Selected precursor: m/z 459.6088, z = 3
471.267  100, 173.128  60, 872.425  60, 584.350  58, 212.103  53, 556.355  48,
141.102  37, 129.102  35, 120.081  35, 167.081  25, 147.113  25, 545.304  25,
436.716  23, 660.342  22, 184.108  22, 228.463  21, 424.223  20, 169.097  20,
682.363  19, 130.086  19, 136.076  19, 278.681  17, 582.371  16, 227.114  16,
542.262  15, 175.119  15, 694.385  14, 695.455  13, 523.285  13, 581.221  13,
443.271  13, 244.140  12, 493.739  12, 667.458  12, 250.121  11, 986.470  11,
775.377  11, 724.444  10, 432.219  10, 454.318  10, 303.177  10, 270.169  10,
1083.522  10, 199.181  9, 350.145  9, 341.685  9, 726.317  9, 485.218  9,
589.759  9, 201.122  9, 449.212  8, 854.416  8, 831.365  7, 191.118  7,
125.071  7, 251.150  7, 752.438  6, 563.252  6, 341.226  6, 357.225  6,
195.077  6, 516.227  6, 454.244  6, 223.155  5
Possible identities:
1. RALLQLHLEQR 90%
Modifications: none
Elemental formula: C60H105N21O16
Precursor error: -0.2 ppm
Explained intensity: 12%
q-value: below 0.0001
Protein match: Tumor suppressor candidate gene 1 protein (TUSC1, Q2TAM9)
Taxon: Homo sapiens
Observed mass: 1375.805 Da
Peak assignments: {"175.119": "y1+", "303.177": "y2+", "341.226": "b3+", "341.685": "y5++", "432.219": "y3+", "454.318": "b4+", "545.304": "y4+", "582.371": "b5+", "667.458": "a6+", "682.363": "y5+", "695.455": "b6+"}
Likely co-fragmented peptide: SRINLPAPNPDHVGGYK (4+), giving y1+ 147.113, b2+ 244.140, b3+ 357.225, b4+ 471.267, y5+ 523.285, b5+ 584.350, y6+ 660.342, b7+ 752.438, y7+ 775.377, y8+ 872.425, y9+ 986.470, y10+ 1083.522

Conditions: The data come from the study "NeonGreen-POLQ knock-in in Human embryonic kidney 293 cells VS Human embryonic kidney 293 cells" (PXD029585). The sample was sourced from Homo sapiens. The proteins underwent trypsin digestion. Mass spectrometer: Orbitrap Exploris 480. Fragmentation method: HCD.